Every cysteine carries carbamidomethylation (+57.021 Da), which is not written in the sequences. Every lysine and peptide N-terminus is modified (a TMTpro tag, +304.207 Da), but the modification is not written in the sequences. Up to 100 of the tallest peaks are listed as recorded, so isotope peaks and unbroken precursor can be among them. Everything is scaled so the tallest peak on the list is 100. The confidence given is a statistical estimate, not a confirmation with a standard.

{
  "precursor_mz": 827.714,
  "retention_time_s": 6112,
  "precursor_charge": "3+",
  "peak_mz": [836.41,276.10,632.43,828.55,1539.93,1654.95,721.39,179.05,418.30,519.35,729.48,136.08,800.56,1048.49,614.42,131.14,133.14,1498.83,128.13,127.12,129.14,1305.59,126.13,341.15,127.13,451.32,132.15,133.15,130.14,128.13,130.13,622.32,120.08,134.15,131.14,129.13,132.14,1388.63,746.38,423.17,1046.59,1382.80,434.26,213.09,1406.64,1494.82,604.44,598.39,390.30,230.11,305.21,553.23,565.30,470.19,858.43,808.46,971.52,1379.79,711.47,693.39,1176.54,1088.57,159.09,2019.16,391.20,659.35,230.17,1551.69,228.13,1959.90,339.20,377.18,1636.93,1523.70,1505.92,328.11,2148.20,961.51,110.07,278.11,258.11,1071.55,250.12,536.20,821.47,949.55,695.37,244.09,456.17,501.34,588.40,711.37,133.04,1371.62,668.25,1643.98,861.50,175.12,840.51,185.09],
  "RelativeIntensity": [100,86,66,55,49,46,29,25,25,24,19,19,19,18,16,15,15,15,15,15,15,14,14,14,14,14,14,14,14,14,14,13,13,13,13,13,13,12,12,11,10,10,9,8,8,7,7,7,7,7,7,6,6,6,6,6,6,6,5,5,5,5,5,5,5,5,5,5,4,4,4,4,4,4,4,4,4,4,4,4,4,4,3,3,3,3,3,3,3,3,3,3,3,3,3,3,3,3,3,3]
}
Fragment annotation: 120.08: imm F, 126.13: tag reporter, 127.12: tag reporter, 127.13: tag reporter, 128.13: tag reporter, 128.13: tag reporter, 129.13: tag reporter, 129.14: tag reporter, 130.13: tag reporter, 130.14: tag reporter, 131.14: tag reporter, 131.14: tag reporter, 132.14: tag reporter, 132.15: tag reporter, 133.04: imm C(cam), 133.14: tag reporter, 133.15: tag reporter, 134.15: tag reporter, 136.08: imm Y, 179.05: y1, 276.10: y2, 305.21: whole tag, 328.11: internal DPD, 341.15: internal PDQ, 377.18: internal NYV, 391.20: internal YIN, 423.17: y3, 434.26: b1, 456.17: internal DPDQ, 470.19: internal PDQE, 565.30: b2, 622.32: b3, 693.39: a4, 721.39: b4, 836.41: b5, 1048.49: b7, 1305.59: b9, 1388.63: b10-H2O, 1406.64: b10, 1551.69: b11-H2O, 1959.90: b14
Leading candidate: EMGVDPDQETYINYVFPC (prob. 99%)
Formula: C104[13C]7H162N22[15N]2O36S2
Calculated mass: 2480.1201 Da
Intensity explained: 53%
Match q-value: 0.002
Organism: Rattus norvegicus
Measured neutral mass: 2480.120 Da
Termini: one end was not made by the enzyme

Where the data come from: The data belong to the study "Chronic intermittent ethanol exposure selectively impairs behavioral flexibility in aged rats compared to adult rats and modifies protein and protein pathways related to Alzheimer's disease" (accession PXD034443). Sample: Rattus norvegicus. Recorded for this sample: material: hippocampus; time: young adult (8 weeks old at start); tmt mix: ethanol gavage and water gavage rats; fraction: 15. Digest: trypsin. For these measurements the instrument was Q Exactive HF.